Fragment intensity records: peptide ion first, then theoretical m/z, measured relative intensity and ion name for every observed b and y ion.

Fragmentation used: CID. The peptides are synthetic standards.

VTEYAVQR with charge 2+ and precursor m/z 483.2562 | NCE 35
175.119 31 y(1)
201.123 38 b(2)
303.178 25 y(2)
383.198 12 y(6)^2
402.246 19 y(3)
433.722 12 y(7)^2
473.283 25 y(4)
564.266 6 b(5)
636.346 31 y(5)
663.335 12 b(6)
765.389 100 y(6)
791.393 12 b(7)

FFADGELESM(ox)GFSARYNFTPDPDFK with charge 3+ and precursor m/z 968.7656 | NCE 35
294.181 9 y(2)
295.144 8 b(2)
311.148 1 y(5)^2
359.674 3 y(6)^2
366.181 4 b(3)
409.208 4 y(3)
410.198 2 y(7)^2
481.208 14 b(4)
506.261 49 y(4)
538.230 2 b(5)
540.753 4 y(9)^2
621.288 3 y(5)
622.285 6 y(10)^2
667.272 9 b(6)
700.336 18 y(11)^2
718.341 23 y(6)
735.854 12 y(12)^2
779.370 46 y(13)^2
780.356 27 b(7)
819.388 19 y(7)
831.367 15 b(15)^2
852.904 9 y(14)^2
881.415 34 y(15)^2
909.399 19 b(8)
912.898 23 b(16)^2
954.933 33 y(16)^2
996.431 7 b(9)
998.449 47 y(17)^2
1043.454 18 b(18)^2
1062.970 61 y(18)^2
1080.500 10 y(9)
1093.978 7 b(19)^2
1119.512 76 y(19)^2
1142.504 4 b(20)^2
1143.466 3 b(10)
1184.034 18 y(20)^2
1200.018 14 b(21)^2
1200.488 36 b(11)
1212.544 65 y(21)^2
1243.563 9 y(10)
1248.544 5 b(22)^2
1270.058 60 y(22)^2
1305.576 100 y(23)^2
1306.058 59 b(23)^2
1347.556 10 b(12)
1379.110 5 y(24)^2
1379.592 8 b(24)^2
1399.664 3 y(11)
1434.588 6 b(13)
1505.625 2 b(14)
1557.733 1 y(13)
1661.726 2 b(15)

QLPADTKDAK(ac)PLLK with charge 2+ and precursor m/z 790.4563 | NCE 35
470.334 15 y(4)
470.740 2 b(9)^2
525.267 2 b(5)
528.327 15 y(9)^2
585.840 4 y(10)^2
604.320 1 b(11)^2
626.314 2 b(6)
640.439 14 y(5)
660.862 6 b(12)^2
669.885 100 y(12)^2
711.476 10 y(6)
717.404 4 b(13)^2
726.427 8 y(13)^2
754.409 4 b(7)
826.503 10 y(7)
869.436 8 b(8)
940.473 3 b(9)
954.598 5 y(8)
1055.646 16 y(9)
1110.579 6 b(10)
1170.673 3 y(10)
1241.710 1 y(11)
1320.716 2 b(12)
1338.763 17 y(12)
1433.800 2 b(13)

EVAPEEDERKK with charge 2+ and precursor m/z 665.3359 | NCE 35
229.118 3 b(2)
300.155 3 b(3)
402.714 2 y(6)^2
431.309 5 y(3)
467.235 2 y(7)^2
515.762 100 y(8)^2
551.280 58 y(9)^2
560.352 8 y(4)
592.283 1 b(10)^2
600.815 8 y(10)^2
655.293 1 b(6)
675.378 5 y(5)
770.320 2 b(7)
804.421 9 y(6)
933.464 2 y(7)
1030.516 27 y(8)
1101.553 5 y(9)

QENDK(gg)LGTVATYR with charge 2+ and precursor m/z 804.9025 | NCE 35
258.108 2 b(2)
338.182 12 y(2)
355.695 6 y(6)^2
372.151 6 b(3)
439.230 27 y(3)
487.178 7 b(4)
500.738 2 b(8)^2
510.267 73 y(4)
550.273 1 b(9)^2
561.817 20 y(9)^2
585.791 8 b(10)^2
609.336 27 y(5)
619.330 9 y(10)^2
636.315 2 b(11)^2
676.352 20 y(11)^2
710.383 17 y(6)
729.316 9 b(5)
740.873 20 y(12)^2
767.405 100 y(7)
842.400 10 b(6)
880.489 39 y(8)
899.422 2 b(7)
1000.469 2 b(8)
1099.538 7 b(9)
1122.627 11 y(9)
1170.575 5 b(10)
1237.654 3 y(10)
1271.623 1 b(11)
1351.696 4 y(11)
1434.686 6 b(12)

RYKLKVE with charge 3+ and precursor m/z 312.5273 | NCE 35
148.060 54 y(1)
224.637 4 b(3)^2
244.658 90 y(4)^2
247.129 21 y(2)
281.179 43 b(4)^2
320.172 100 b(2)
345.227 63 b(5)^2
375.224 76 y(3)
390.237 22 y(6)^2
394.761 82 b(6)^2
448.267 75 b(3)
488.308 90 y(4)
561.351 6 b(4)

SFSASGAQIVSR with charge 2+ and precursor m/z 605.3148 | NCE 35
175.119 10 y(1)
235.108 26 b(2)
262.151 41 y(2)
322.140 13 b(3)
361.219 36 y(3)
393.177 10 b(4)
409.230 15 y(8)^2
474.303 31 y(4)
480.209 23 b(5)
488.265 51 y(10)^2
537.230 8 b(6)
561.799 13 y(11)^2
673.399 23 y(6)
730.421 82 y(7)
736.326 13 b(8)
817.453 100 y(8)
849.410 21 b(9)
888.490 26 y(9)
948.479 36 b(10)
975.522 62 y(10)
1035.510 51 b(11)

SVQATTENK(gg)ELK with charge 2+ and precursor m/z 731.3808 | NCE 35
260.197 14 y(2)
315.166 28 b(3)
386.203 22 b(4)
389.239 12 y(3)
487.251 12 b(5)
488.259 6 y(7)^2
538.783 7 y(8)^2
574.301 6 y(9)^2
588.299 4 b(6)
601.786 3 b(10)^2
631.377 24 y(4)
638.331 90 y(10)^2
658.328 1 b(11)^2
687.865 6 y(11)^2
717.341 5 b(7)
745.420 54 y(5)
831.384 4 b(8)
874.463 61 y(6)
975.511 100 y(7)
1073.522 11 b(9)
1076.558 94 y(8)
1147.595 82 y(9)
1202.565 19 b(10)
1275.654 10 y(10)
1315.649 26 b(11)

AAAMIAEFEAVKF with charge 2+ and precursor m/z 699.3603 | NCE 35
294.181 26 y(2)
345.159 2 b(4)
393.250 2 y(3)
458.243 7 b(5)
464.287 4 y(4)
529.280 4 b(6)
593.329 4 y(5)
616.821 57 b(12)^2
628.323 2 y(11)^2
658.323 8 b(7)
663.842 5 y(12)^2
740.398 3 y(6)
805.391 5 b(8)
869.440 3 y(7)
934.434 6 b(9)
940.477 9 y(8)
1005.471 8 b(10)
1053.562 3 y(9)
1104.539 100 b(11)
1232.634 5 b(12)

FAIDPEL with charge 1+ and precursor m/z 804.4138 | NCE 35
261.145 1 y(2)
358.197 100 y(3)
447.224 17 b(4)
473.224 37 y(4)
544.277 5 b(5)
586.308 13 y(5)
657.345 1 y(6)
673.319 43 b(6)

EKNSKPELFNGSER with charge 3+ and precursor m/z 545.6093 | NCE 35
175.119 3 y(1)
258.145 3 b(2)
355.167 6 y(6)^2
391.194 3 y(3)
448.215 28 y(4)
524.757 31 y(9)^2
537.285 16 b(9)^2
562.258 38 y(5)
588.804 9 y(10)^2
632.320 22 y(11)^2
689.341 100 y(12)^2
709.326 19 y(6)
730.854 3 b(13)^2
822.410 6 y(7)
1048.506 6 y(9)

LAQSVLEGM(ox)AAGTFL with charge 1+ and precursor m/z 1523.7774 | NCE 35
726.349 8 y(7)
741.414 15 b(7)
783.371 38 y(8)
798.436 15 b(8)
912.413 38 y(9)
945.471 38 b(9)
1016.508 54 b(10)
1025.497 38 y(10)
1087.545 100 b(11)
1144.567 38 b(12)
1211.598 31 y(12)
1245.614 77 b(13)
1339.656 31 y(13)
1392.683 46 b(14)

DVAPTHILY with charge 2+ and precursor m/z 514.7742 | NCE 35
182.081 40 y(1)
215.103 54 b(2)
286.140 36 b(3)
295.165 7 y(2)
372.208 9 y(6)^2
408.249 53 y(3)
424.237 28 b(8)^2
621.299 2 b(6)
734.383 10 b(7)
743.409 98 y(6)
814.446 98 y(7)
847.467 100 b(8)

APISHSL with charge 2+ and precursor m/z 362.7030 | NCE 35
169.097 13 b(2)
219.134 4 y(2)
278.658 9 y(5)^2
282.181 4 b(3)
297.156 5 b(6)^2
327.184 100 y(6)^2
356.193 2 y(3)
443.225 15 y(4)
506.272 4 b(5)
556.309 41 y(5)
593.304 2 b(6)
653.362 5 y(6)